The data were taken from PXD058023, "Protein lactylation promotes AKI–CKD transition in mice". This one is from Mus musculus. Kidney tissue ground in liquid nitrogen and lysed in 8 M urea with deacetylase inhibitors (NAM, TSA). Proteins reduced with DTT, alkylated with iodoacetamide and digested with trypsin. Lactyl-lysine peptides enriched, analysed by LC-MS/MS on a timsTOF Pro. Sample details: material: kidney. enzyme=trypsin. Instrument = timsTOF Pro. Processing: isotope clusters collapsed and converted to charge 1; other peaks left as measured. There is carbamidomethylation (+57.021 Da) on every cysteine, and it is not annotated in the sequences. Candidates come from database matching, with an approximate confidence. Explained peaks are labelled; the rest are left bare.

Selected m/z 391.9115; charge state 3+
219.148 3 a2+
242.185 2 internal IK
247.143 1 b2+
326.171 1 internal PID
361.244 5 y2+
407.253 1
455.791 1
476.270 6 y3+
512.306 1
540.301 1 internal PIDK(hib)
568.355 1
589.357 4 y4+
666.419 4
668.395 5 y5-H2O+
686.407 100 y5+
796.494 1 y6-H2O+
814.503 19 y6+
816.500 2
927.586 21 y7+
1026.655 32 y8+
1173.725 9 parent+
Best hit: FVIKPIDK(hib)K
Assignment confidence: probable
PTMs: hydroxyisobutyrylation on K8
Calculated monoisotopic mass: 1172.7169 Da
Precursor mass error: -3.6 ppm
Matched intensity: 95%
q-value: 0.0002